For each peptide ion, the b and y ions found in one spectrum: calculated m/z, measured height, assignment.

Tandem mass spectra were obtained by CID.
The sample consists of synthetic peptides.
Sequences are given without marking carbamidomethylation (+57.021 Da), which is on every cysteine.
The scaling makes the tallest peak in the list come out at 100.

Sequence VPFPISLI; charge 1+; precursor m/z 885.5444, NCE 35
332.218 2 (y3)
344.197 2 (b3)
441.250 3 (b4)
445.302 4 (y4)
542.355 57 (y5)
554.334 18 (b5)
641.366 26 (b6)
689.423 26 (y6)
754.450 100 (b7)
786.476 11 (y7)

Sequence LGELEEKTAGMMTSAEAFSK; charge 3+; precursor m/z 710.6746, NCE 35
234.145 3 (y2)
291.150 3 (y5²⁺)
300.155 8 (b3)
370.185 1 (y7²⁺)
381.213 9 (y3)
400.213 1 (b7²⁺)
413.239 11 (b4)
420.709 7 (y8²⁺)
452.250 13 (y4)
486.229 15 (y9²⁺)
486.256 15 (b9²⁺)
514.767 4 (b10²⁺)
542.282 33 (b5)
551.749 5 (y10²⁺)
580.260 30 (y11²⁺)
580.287 30 (b11²⁺)
581.293 30 (y5)
615.778 3 (y12²⁺)
645.807 43 (b12²⁺)
652.330 38 (y6)
671.325 16 (b6)
696.331 41 (b13²⁺)
730.350 15 (y14²⁺)
739.362 64 (y7)
775.365 4 (b15²⁺)
794.871 17 (y15²⁺)
799.420 10 (b7)
840.410 100 (y8)
859.392 27 (y16²⁺)
875.405 8 (b17²⁺)
900.467 5 (b8)
915.934 24 (y17²⁺)
948.940 15 (b18²⁺)
971.450 39 (y9)
971.504 39 (b9)
980.456 10 (y18²⁺)
992.456 17 (b19²⁺)
1008.966 6 (y19²⁺)
1028.526 8 (b10)
1102.491 2 (y10)
1159.512 24 (y11)
1159.566 24 (b11)
1230.549 3 (y12)
1290.607 4 (b12)
1391.655 1 (b13)
1717.777 1 (y16)

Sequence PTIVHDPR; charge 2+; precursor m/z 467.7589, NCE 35
175.119 5 (y1)
199.108 1 (b2)
262.632 1 (y4²⁺)
272.172 97 (y2)
274.663 1 (b5²⁺)
312.167 1 (y5²⁺)
312.192 1 (b3)
332.177 1 (b6²⁺)
368.709 1 (y6²⁺)
387.199 1 (y3)
411.260 3 (b4)
419.233 1 (y7²⁺)
524.258 2 (y4)
548.319 1 (b5)
623.326 1 (y5)
663.346 100 (b6)
736.410 1 (y6)
760.399 1 (b7)
837.458 1 (y7)

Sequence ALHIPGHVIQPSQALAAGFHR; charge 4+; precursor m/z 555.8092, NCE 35
175.119 3 (y1)
185.128 3 (b2)
218.139 1 (b4²⁺)
220.119 1 (y6³⁺)
230.127 2 (y3²⁺)
258.638 3 (y4²⁺)
266.666 1 (b5²⁺)
281.493 1 (y8³⁺)
294.156 8 (y5²⁺)
295.176 2 (b6²⁺)
312.178 6 (y2)
313.524 3 (b9³⁺)
322.187 10 (b3)
324.179 3 (y9³⁺)
329.675 9 (y6²⁺)
353.189 1 (y10³⁺)
356.210 3 (b10³⁺)
363.706 15 (b7²⁺)
385.540 2 (y11³⁺)
386.217 3 (y7²⁺)
388.561 1 (b11³⁺)
413.240 21 (b8²⁺)
417.572 3 (b12³⁺)
421.735 3 (y8²⁺)
428.227 2 (y12³⁺)
435.271 10 (b4)
459.246 10 (y3)
460.258 3 (b13³⁺)
469.782 13 (b9²⁺)
483.937 41 (b14³⁺)
498.944 7 (y14³⁺)
516.268 49 (y4)
521.632 10 (b15³⁺)
529.281 6 (y10²⁺)
532.324 2 (b5)
533.811 35 (b10²⁺)
545.311 17 (b16³⁺)
568.990 6 (b17³⁺)
577.807 34 (y11²⁺)
582.338 2 (b11²⁺)
587.305 41 (y5)
589.346 2 (b6)
595.988 34 (y17³⁺)
633.683 53 (y18³⁺)
637.020 1 (b19³⁺)
641.836 18 (y12²⁺)
658.342 38 (y6)
679.369 17 (y19³⁺)
682.706 9 (b20³⁺)
689.883 17 (b13²⁺)
698.378 22 (y13²⁺)
717.064 5 (y20³⁺)
725.402 100 (b14²⁺)
726.405 18 (b7)
747.912 10 (y14²⁺)
771.426 8 (y7)
781.944 24 (b15²⁺)
816.442 1 (y15²⁺)
817.462 19 (b16²⁺)
825.473 3 (b8)
842.463 6 (y8)
852.981 2 (b17²⁺)
881.492 4 (b18²⁺)
893.479 4 (y17²⁺)
938.557 3 (b9)
955.026 1 (b19²⁺)
970.522 1 (y9)
1018.550 1 (y19²⁺)
1066.616 4 (b10)
1154.607 2 (y11)

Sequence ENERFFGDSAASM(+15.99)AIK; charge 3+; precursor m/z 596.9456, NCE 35
244.093 2 (b2)
260.197 6 (y2)
283.154 1 (y5²⁺)
318.673 4 (y6²⁺)
331.234 4 (y3)
354.191 3 (y7²⁺)
373.135 1 (b3)
397.707 11 (y8²⁺)
412.190 4 (b6²⁺)
440.701 1 (b7²⁺)
455.221 3 (y9²⁺)
478.269 10 (y4)
483.732 4 (y10²⁺)
498.215 10 (b8²⁺)
529.237 2 (b4)
541.731 15 (b9²⁺)
557.266 5 (y11²⁺)
565.301 49 (y5)
577.249 46 (b10²⁺)
612.768 15 (b11²⁺)
630.800 2 (y12²⁺)
636.339 100 (y6)
656.284 5 (b12²⁺)
676.305 3 (b5)
707.376 28 (y7)
729.801 2 (b13²⁺)
765.320 13 (b14²⁺)
773.372 9 (y14²⁺)
794.408 13 (y8)
821.862 51 (b15²⁺)
823.373 17 (b6)
830.393 2 (y15²⁺)
880.395 3 (b7)
909.435 3 (y9)
966.456 11 (y10)
995.422 5 (b8)
1082.454 1 (b9)
1113.525 1 (y11)
1153.491 1 (b10)
1224.528 1 (b11)
1311.560 1 (b12)
1458.595 1 (b13)

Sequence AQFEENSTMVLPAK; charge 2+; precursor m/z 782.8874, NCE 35
218.150 1 (y2)
315.203 87 (y3)
347.171 6 (b3)
380.225 1 (y7²⁺)
428.287 79 (y4)
476.214 7 (b4)
480.763 1 (y9²⁺)
527.355 20 (y5)
545.284 2 (y10²⁺)
605.257 8 (b5)
658.396 13 (y6)
683.340 33 (y12²⁺)
719.299 10 (b6)
747.369 22 (y13²⁺)
759.443 15 (y7)
806.332 4 (b7)
846.475 16 (y8)
907.379 5 (b8)
960.518 26 (y9)
1038.420 9 (b9)
1089.561 26 (y10)
1137.488 60 (b10)
1218.604 23 (y11)
1250.572 100 (b11)
1347.625 3 (b12)
1365.672 46 (y12)
1418.662 7 (b13)

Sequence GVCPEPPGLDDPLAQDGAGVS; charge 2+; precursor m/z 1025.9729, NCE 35
317.128 5 (b3)
333.177 1 (y4)
390.198 1 (y5)
414.181 1 (b4)
505.225 3 (y6)
543.223 39 (b5)
633.284 6 (y7)
640.276 4 (b6)
704.321 7 (y8)
737.329 1 (b7)
794.350 7 (b8)
817.405 2 (y9)
907.434 18 (b9)
914.458 18 (y10)
1029.485 1 (y11)
1137.488 15 (b11)
1144.512 13 (y12)
1234.541 1 (b12)
1257.596 4 (y13)
1314.617 1 (y14)
1347.625 16 (b13)
1411.670 4 (y15)
1418.662 14 (b14)
1508.723 100 (y16)
1546.721 13 (b15)
1637.765 1 (y17)
1661.748 6 (b16)
1718.769 1 (b17)
1734.818 7 (y18)
1789.806 4 (b18)
1846.828 1 (b19)

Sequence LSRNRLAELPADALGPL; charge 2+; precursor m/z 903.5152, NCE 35
286.176 1 (y3)
357.224 1 (b3)
399.260 1 (y4)
470.297 1 (y5)
470.770 5 (b8²⁺)
471.267 5 (b4)
527.312 1 (b9²⁺)
575.838 1 (b10²⁺)
585.324 1 (y6)
611.357 2 (b11²⁺)
627.369 1 (b5)
656.361 1 (y7)
668.870 100 (b12²⁺)
704.389 3 (b13²⁺)
725.407 1 (y14²⁺)
740.453 1 (b6)
753.414 3 (y8)
760.931 3 (b14²⁺)
789.442 5 (b15²⁺)
803.457 1 (y15²⁺)
811.490 2 (b7)
837.968 18 (b16²⁺)
846.973 11 (y16²⁺)
866.498 3 (y9)
940.532 2 (b8)
995.541 1 (y10)
1053.616 2 (b9)
1066.578 1 (y11)
1150.669 1 (b10)
1179.662 1 (y12)
1221.706 4 (b11)
1335.763 1 (y13)
1336.733 1 (b12)
1407.770 1 (b13)
1449.806 1 (y14)
1520.854 1 (b14)
1577.876 1 (b15)
1605.907 1 (y15)

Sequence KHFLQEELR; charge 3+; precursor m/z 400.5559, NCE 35
144.605 1 (y2²⁺)
175.119 16 (y1)
207.118 1 (b3²⁺)
209.126 1 (y3²⁺)
263.660 12 (b4²⁺)
266.161 9 (b2)
273.648 1 (y4²⁺)
288.203 51 (y2)
327.690 9 (b5²⁺)
337.677 13 (y5²⁺)
392.211 8 (b6²⁺)
413.230 16 (b3)
417.246 41 (y3)
456.732 21 (b7²⁺)
467.753 14 (y7²⁺)
513.274 3 (b8²⁺)
526.314 17 (b4)
536.283 13 (y8²⁺)
546.288 100 (y4)
654.372 4 (b5)
674.347 20 (y5)
783.415 1 (b6)
787.431 1 (y6)
912.457 1 (b7)
934.499 1 (y7)

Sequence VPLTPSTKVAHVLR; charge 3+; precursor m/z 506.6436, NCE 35
175.119 3 (y1)
194.139 1 (y3²⁺)
197.128 8 (b2)
262.669 4 (y4²⁺)
288.203 2 (y2)
298.187 3 (y5²⁺)
310.213 5 (b3)
347.722 6 (y6²⁺)
387.271 9 (y3)
411.260 12 (b4)
412.747 5 (b8²⁺)
462.282 10 (b9²⁺)
462.293 10 (y8²⁺)
497.800 31 (b10²⁺)
505.809 1 (y9²⁺)
524.330 6 (y4)
554.335 43 (y10²⁺)
566.330 4 (b11²⁺)
595.345 8 (b6)
595.367 8 (y5)
604.859 57 (y11²⁺)
615.864 2 (b12²⁺)
661.401 100 (y12²⁺)
672.406 3 (b13²⁺)
694.436 5 (y6)
696.393 3 (b7)
709.928 49 (y13²⁺)
822.531 1 (y7)
824.488 6 (b8)
923.556 1 (b9)
923.578 1 (y8)
994.593 1 (b10)
1010.611 1 (y9)
1107.663 1 (y10)

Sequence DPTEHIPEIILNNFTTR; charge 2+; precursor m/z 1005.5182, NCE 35
314.135 1 (b3)
377.214 1 (y3)
443.177 1 (b4)
460.211 1 (b8²⁺)
524.283 1 (y4)
546.314 1 (y9²⁺)
573.295 1 (b10²⁺)
580.236 11 (b5)
610.835 1 (y10²⁺)
638.326 1 (y5)
659.362 1 (y11²⁺)
693.320 38 (b6)
715.904 1 (y12²⁺)
752.369 4 (y6)
784.433 5 (y13²⁺)
790.373 1 (b7)
817.415 1 (b14²⁺)
848.954 3 (y14²⁺)
865.453 6 (y7)
899.478 5 (y15²⁺)
918.462 1 (b16²⁺)
919.416 1 (b8)
948.005 91 (y16²⁺)
978.537 7 (y8)
1032.500 2 (b9)
1091.621 3 (y9)
1145.584 3 (b10)
1220.663 1 (y10)
1258.668 2 (b11)
1317.716 100 (y11)
1372.711 1 (b12)
1430.800 8 (y12)
1486.754 1 (b13)
1567.859 2 (y13)
1633.822 1 (b14)
1696.902 1 (y14)
1734.870 1 (b15)
1835.917 1 (b16)

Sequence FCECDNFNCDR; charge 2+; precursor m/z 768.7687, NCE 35
290.146 18 (y2)
308.106 32 (b2)
356.148 1 (y5²⁺)
413.169 1 (y6²⁺)
437.149 18 (b3)
450.177 38 (y3)
470.683 1 (y7²⁺)
550.698 1 (y8²⁺)
564.219 78 (y4)
597.180 12 (b4)
615.219 2 (y9²⁺)
695.234 37 (y10²⁺)
711.288 46 (y5)
712.207 44 (b5)
825.331 56 (y6)
826.249 24 (b6)
940.358 45 (y7)
973.318 16 (b7)
1087.361 11 (b8)
1100.388 70 (y8)
1229.431 100 (y9)
1247.391 8 (b9)
1362.418 11 (b10)
1389.462 1 (y10)